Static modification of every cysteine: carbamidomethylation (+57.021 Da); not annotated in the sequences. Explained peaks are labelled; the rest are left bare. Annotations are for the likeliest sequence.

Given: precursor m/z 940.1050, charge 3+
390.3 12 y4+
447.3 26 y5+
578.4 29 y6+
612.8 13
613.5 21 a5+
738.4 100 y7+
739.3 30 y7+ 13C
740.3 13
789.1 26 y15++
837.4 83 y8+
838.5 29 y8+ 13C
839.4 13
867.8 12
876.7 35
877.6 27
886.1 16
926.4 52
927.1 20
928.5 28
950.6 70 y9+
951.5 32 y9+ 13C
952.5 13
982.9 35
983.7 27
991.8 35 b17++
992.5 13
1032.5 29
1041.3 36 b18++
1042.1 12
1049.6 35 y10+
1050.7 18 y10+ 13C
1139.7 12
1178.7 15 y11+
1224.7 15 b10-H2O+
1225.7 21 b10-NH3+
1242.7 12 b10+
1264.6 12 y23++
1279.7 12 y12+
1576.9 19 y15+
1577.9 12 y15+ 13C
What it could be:
* QYHLVEYHGDPEATEVLVCMGSGAR 99%
Molecular formula: C121H184N34O40S2
Precursor mass error: +2.9 ppm
Explained intensity: 65%
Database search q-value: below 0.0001

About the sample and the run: Organism(s): Cutibacterium granulosum DSM 20700. The protein sample was treated with trypsin for digestion. These are CID spectra acquired on Orbitrap Fusion Lumos. Fragment masses are of low resolution, good to about 0.5 m/z.